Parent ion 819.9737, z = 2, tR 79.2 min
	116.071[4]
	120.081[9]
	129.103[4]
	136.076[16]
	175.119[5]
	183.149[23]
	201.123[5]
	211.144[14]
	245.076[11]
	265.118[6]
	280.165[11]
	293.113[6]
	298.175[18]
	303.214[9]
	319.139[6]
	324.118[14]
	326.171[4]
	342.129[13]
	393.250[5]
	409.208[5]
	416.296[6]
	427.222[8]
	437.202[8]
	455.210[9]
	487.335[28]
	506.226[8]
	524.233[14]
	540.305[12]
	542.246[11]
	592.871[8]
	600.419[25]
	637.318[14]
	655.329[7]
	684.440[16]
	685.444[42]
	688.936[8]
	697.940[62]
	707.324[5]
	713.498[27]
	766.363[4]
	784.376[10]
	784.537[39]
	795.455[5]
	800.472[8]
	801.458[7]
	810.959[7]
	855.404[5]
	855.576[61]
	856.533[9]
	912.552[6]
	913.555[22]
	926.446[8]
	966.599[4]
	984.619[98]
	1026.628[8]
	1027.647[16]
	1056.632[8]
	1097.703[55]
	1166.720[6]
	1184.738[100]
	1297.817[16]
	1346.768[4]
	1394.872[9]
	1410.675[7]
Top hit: EDPLSLEAALIAIRK (confidence 99%)
Modified residues: none
Monoisotopic mass: 1637.9352 Da
Precursor error: -1.4 ppm
Explained intensity: 77%
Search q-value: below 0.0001
Peak annotations: 129.10 = y1-H2O; 183.15 = PL-CO internal; 201.12 = LS internal; 211.14 = PL internal; 245.08 = b2; 280.17 = PLS-H2O internal; 298.18 = PLS internal; 303.21 = y2; 324.12 = b3-H2O; 326.17 = DPL internal; 342.13 = b3; 416.30 = y3; 427.22 = a4; 437.20 = b4-H2O; 455.21 = b4; 487.34 = y4; 524.23 = b5-H2O; 540.31 = PLSLE internal; 542.25 = b5; 592.87 = y11 2+; 600.42 = y5; 637.32 = b6-H2O; 655.33 = b6; 688.94 = y13-H2O 2+; 697.94 = y13 2+; 713.50 = y6; 766.36 = b7-H2O; 784.38 = b7; 784.54 = y7; 855.40 = b8; 855.58 = y8; 926.45 = b9; 966.60 = y9-H2O; 984.62 = y9; 1097.70 = y10; 1166.72 = y11-H2O; 1184.74 = y11; 1297.82 = y12; 1394.87 = y13

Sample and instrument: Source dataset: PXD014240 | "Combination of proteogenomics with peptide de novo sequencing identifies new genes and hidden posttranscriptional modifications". Taxonomy: Sordaria macrospora. Sample conditions: strain: R19027 (wild type); genotype: wild type; genome: PRJNA391581; material: mycelium; time: 7 days; medium: BMM liquid medium; method: trypsin digestion, pH 8. Protein cleavage by trypsin.